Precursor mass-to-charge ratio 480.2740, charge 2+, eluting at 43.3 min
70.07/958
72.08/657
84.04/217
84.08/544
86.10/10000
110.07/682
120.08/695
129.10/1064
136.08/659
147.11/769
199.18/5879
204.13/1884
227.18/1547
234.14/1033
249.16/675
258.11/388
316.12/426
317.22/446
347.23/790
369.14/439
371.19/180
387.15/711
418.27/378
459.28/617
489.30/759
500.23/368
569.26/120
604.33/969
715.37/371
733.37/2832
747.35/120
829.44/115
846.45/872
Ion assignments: 86.10 = imm(L/I) | 199.18 = a2 | 733.37 = y7 | 227.18 = b2 | 129.10 = y1-H2O | 234.14 = y2 | 604.33 = y6 | 846.45 = y8 | 347.23 = y3 | 147.11 = y1 | 489.30 = y5 | 387.15 = internal-EDAA | 84.08 = imm(K-NH3) | 316.12 = internal-EDA | 258.11 = internal-DAA | 418.27 = y4 | 715.37 = y7-H2O | 84.04 = imm(E-H2O) | 371.19 = internal-DAAL | 829.44 = y8-NH3
Match: LLEDAALSK [99%]
Modified residues: none
Monoisotopic mass: 958.5335 Da
Explained intensity: 78%
Backbone bonds with an ion: 8 of 8
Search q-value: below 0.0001

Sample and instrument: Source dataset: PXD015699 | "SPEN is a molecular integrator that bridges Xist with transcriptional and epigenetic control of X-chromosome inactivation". Sample from Mus musculus. The proteins underwent trypsin digestion. Instrument and fragmentation method: Q Exactive HF-X, HCD.